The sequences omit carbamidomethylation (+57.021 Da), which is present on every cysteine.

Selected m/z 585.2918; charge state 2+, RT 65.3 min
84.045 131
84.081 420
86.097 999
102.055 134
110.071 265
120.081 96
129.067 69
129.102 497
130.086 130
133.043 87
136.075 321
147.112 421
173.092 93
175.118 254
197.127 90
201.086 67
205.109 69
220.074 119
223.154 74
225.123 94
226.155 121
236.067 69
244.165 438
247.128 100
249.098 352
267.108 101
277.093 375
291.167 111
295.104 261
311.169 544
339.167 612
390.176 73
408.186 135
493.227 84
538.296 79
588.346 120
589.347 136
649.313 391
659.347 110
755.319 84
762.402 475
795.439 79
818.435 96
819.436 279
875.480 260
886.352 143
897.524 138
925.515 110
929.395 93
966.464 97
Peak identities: 84.08: immonium K-NH3, 86.10: immonium L/I, 110.07: immonium H, 129.10: y1-H2O, 130.09: y1-NH3, 147.11: y1, 267.11: a2, 277.09: b2-H2O, 291.17: y3, 295.10: b2, 390.18: b3-H2O, 408.19: b3, 493.23: y5, 649.31: y7, 659.35: b6-H2O, 762.40: y8, 875.48: y9, 966.46: b9
Plausible peptides: {"(+42.01)-DHLLGVSDSGK": "80%", "other": "20%"}

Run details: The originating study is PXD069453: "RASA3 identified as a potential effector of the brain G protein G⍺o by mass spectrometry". Derived from Mus musculus. The sample: material: whole brain lysate immunoprecipitate; treatment: control IgG IP; extract: gel plug in-gel tryptic digest. The peptides come from proteins digested with trypsin. Measured on Q Exactive Plus.